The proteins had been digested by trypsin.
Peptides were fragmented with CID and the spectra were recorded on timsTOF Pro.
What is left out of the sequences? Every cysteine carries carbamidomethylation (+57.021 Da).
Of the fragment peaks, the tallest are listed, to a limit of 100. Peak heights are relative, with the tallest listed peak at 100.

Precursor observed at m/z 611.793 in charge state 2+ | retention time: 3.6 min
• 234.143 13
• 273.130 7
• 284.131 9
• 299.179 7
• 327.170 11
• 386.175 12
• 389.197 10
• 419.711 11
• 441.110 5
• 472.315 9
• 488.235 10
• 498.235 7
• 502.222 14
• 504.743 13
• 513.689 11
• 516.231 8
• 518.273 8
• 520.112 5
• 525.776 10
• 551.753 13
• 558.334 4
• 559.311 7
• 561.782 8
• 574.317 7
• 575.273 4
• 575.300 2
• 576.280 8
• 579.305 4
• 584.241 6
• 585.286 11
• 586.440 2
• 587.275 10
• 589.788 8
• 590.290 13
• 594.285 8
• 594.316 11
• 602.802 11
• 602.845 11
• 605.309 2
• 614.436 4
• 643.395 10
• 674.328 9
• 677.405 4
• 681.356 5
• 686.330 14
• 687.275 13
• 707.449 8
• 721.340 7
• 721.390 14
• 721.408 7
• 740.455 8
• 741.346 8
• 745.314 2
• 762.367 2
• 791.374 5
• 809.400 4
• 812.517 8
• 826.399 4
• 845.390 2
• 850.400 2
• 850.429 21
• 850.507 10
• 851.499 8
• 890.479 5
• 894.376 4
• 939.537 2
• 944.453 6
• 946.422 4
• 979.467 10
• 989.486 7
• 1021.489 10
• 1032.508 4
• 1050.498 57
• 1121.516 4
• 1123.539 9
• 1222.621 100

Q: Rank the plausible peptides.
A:
1. TAAEEKETESK 0.99

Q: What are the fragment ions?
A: y9+ at 1050.498, y7+ at 850.429, y6+ at 721.390, b5+ at 502.222, y2+ at 234.143, prec-H2O++ at 602.802, y8+ at 979.467, b7-H2O+ at 741.346, y9-H2O+ at 1032.508, y5-H2O+ at 575.273, y10+ at 1121.516

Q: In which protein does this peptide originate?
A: Pathogenesis-related homeodomain protein (PRH, P48785), residues 644 to 654 (other genes whose proteins hold it: 1).

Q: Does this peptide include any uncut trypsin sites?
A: Cleavage was missed after K6, for a total of 1.